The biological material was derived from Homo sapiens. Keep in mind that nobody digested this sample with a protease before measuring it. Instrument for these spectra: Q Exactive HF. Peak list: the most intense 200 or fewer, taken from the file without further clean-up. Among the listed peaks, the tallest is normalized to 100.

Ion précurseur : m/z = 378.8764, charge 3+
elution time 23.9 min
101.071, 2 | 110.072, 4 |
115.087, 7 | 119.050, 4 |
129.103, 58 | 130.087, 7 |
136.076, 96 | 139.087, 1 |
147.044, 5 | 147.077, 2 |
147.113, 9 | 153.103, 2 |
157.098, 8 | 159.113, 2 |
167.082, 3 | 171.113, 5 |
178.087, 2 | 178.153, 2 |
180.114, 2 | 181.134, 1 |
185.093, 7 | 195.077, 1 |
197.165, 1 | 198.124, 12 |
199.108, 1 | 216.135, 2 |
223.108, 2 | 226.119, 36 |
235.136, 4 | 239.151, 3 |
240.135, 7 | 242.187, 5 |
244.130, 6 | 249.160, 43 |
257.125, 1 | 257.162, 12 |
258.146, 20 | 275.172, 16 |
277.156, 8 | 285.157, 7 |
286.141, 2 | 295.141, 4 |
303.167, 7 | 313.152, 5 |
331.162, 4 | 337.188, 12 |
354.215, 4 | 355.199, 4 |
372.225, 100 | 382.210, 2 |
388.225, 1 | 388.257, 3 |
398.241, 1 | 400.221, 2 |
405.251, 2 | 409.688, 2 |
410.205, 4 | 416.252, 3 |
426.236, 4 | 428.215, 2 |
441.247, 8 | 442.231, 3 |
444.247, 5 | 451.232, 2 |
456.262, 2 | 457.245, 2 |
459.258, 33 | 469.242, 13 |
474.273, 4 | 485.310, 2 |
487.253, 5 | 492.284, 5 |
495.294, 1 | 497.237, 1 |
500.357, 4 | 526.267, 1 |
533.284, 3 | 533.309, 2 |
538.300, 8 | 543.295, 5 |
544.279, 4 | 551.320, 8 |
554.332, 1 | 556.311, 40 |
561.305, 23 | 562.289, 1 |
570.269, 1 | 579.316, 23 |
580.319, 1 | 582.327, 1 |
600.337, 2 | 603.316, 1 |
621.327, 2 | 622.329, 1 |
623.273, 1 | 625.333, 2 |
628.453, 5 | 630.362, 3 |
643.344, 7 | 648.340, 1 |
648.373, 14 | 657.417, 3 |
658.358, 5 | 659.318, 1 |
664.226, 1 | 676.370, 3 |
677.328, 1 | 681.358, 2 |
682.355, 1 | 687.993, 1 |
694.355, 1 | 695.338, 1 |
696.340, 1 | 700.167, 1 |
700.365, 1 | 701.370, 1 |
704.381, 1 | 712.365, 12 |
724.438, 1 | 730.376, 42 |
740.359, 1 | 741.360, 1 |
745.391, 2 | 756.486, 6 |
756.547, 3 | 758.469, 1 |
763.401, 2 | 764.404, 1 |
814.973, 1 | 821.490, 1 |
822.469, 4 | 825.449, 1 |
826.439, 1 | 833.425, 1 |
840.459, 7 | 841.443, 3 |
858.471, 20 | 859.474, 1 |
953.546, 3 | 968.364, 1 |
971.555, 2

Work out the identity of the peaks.
101.071 = imm. Q; 129.103 = y1-H2O+; 130.087 = y1-NH3+; 136.076 = imm. Y; 147.113 = y1+; 157.098 = SP-CO internal; 167.082 = SP-H2O internal; 185.093 = SP internal; 198.124 = PQ-CO internal; 216.135 = KS internal; 226.119 = PQ internal; 242.187 = IK internal; 244.130 = y7+++; 249.160 = a2+; 257.162 = y2-H2O+; 258.146 = y2-NH3+; 275.172 = y2+; 277.156 = b2+; 285.157 = KSS-H2O internal; 295.141 = SPQ-H2O internal; 303.167 = KSS internal; 313.152 = SPQ internal; 354.215 = y3-H2O+; 355.199 = y3-NH3+; 372.225 = y3+; 388.225 = b3-NH3+; 400.221 = KSSP internal; 405.251 = b3+; 410.205 = PSPQ internal; 416.252 = IKSS internal; 441.247 = y4-H2O+; 442.231 = y4-NH3+; 459.258 = y4+; 474.273 = b4-H2O+; 492.284 = b4+; 538.300 = y5-H2O+; 551.320 = a5+; 556.311 = y5+; 561.305 = b5-H2O+; 562.289 = b5-NH3+; 579.316 = b5+; 580.319 = b5+ isotope; 625.333 = y6-H2O+; 643.344 = y6+; 648.373 = a6+; 658.358 = b6-H2O+; 676.370 = b6+; 712.365 = y7-H2O+; 730.376 = y7+; 745.391 = b7-H2O+; 763.401 = b7+; 764.404 = b7+ isotope; 840.459 = y8-H2O+; 841.443 = y8-NH3+; 858.471 = y8+; 859.474 = y8+ isotope; 953.546 = y9-H2O+; 971.555 = y9+

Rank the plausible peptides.
YIKSSPSPQK
Reliability: confident